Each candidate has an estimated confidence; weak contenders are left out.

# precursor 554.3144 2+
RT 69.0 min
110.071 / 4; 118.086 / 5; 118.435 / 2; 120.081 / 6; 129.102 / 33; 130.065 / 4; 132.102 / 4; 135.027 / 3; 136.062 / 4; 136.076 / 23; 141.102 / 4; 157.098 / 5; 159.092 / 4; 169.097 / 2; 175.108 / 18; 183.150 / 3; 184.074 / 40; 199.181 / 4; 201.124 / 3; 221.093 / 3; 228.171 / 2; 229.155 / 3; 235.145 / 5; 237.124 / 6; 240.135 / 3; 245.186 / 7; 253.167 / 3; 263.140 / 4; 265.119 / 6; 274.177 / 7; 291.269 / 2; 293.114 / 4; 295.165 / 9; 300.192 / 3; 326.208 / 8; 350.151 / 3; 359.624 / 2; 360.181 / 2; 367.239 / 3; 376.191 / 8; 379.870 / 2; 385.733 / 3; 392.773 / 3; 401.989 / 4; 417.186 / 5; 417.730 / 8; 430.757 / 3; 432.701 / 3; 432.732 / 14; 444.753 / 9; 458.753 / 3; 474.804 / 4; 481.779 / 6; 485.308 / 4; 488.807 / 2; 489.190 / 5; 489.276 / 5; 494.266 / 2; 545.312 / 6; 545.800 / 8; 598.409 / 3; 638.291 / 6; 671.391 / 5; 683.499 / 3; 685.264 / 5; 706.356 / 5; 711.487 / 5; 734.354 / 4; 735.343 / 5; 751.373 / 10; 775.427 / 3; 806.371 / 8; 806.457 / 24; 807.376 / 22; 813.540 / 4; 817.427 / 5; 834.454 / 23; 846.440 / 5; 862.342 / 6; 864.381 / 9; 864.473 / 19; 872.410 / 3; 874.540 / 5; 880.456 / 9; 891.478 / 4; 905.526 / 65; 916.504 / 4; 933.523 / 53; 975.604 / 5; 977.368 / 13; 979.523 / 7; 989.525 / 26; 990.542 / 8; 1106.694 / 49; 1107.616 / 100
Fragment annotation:
- y1, 118.09
- y2, 175.11
- y3, 274.18
- y7, 880.46
- y8, 979.52
- b2, 228.17
- b4, 485.31
- b5, 671.39
- b6, 834.45
- b6^2, 417.73
- b7, 933.52
- b8, 990.54
- y2-H2O, 157.10
- y6-H2O, 734.35
- b6-NH3, 817.43
- b7-NH3, 916.50
- b7-NH3^2, 458.75
- a6, 806.46
- a7, 905.53
- prec-H2O^2, 545.31
- prec-NH3^2, 545.80
- prec, 1107.62
- immonium Y, 136.08
- immonium W, 159.09
Proposed sequence: KVKEWYVGV
Confidence: 0.99
Mass error: +1.6 ppm
Share of listed intensity explained: 45%
Bond coverage: 7 of 8
Residues the ladder does not order: K3-E4

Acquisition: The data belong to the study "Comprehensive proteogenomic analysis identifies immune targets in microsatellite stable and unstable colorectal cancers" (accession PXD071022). The biological material was derived from Homo sapiens. Conditions of this sample: material: primary tumor tissue (colon); clinical group: colorectal adenocarcinoma; extract: HLA class I peptides (W6/32 immunoprecipitation). Note that the peptides were measured with no protease digestion. The mass spectrometer was Orbitrap Ascend.